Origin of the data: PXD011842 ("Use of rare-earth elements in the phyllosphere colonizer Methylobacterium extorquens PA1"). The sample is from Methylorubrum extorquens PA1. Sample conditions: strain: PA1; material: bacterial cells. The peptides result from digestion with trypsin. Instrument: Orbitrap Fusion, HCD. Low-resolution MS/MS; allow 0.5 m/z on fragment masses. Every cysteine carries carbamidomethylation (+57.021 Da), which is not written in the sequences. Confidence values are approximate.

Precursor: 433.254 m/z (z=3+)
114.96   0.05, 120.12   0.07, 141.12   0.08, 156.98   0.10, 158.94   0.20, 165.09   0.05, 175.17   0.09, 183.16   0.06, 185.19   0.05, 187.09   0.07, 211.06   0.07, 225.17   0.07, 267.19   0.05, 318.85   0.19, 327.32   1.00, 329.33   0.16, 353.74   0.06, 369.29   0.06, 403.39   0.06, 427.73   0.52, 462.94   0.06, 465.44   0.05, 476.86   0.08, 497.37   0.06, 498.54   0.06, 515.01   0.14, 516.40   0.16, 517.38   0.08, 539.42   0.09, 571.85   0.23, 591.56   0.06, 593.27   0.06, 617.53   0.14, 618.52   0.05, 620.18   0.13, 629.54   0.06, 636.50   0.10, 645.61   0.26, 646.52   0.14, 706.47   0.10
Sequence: RIVFEPARPGR
Reliability: firm, 99%
Alternative assignments: none
Modifications: none
Chemical formula: C58H96N20O14
Bond coverage: 6 of 10
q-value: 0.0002
Order not fixed by the main ion series: R1-I2, P6-R8, P9-G10
Ions assigned:
120.12	F immonium
175.17	y1
185.19	b3 2+
327.32	y6 2+
329.33	y3
369.29	b3
427.73	precursor-H2O 3+
465.44	y8 2+
515.01	y9 2+
516.40	b4
539.42	y5-NH3
636.50	y6-NH3
645.61	b5
646.52	b5 iso1